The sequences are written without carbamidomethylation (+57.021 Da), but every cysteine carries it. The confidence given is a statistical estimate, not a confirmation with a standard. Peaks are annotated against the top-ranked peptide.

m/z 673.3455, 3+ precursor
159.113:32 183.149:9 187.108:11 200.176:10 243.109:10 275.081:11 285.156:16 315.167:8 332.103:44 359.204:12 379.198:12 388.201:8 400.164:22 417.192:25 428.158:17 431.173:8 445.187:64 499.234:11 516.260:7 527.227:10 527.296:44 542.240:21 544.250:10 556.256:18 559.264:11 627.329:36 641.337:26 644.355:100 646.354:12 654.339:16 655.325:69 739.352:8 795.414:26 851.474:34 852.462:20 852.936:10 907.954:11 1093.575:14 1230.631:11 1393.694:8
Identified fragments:
m/z 359.204: y3 +PSR
m/z 527.296: y5 +PA
m/z 641.337: y6 +N
m/z 851.474: y8 +PL
m/z 1093.575: y10 +NQ
m/z 1230.631: y11 +H
m/z 1393.694: y12 +Y
m/z 795.414: y14(2+) +PV
m/z 187.108: b2 +SV
m/z 315.167: b3 +Q
m/z 907.954: y16-17(2+)
m/z 159.113: a2
m/z 739.352: internal PVYHNQ
Proposed sequence: SVQNPVYHNQPLNPAPSR
Assignment confidence: confident
Precursor error: +0.8 ppm
Intensity explained: 29%
Bonds covered: 10 of 17
Protein match: Epidermal growth factor receptor (EGFR, P00533)

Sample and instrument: Sample species: Homo sapiens. Experimental condition: material: cells; genotype: wild type EGFR; treatment: EGF; extract: EGFR immunoprecipitate; method: AP-MS, Q Exactive. Fragmentation | HCD.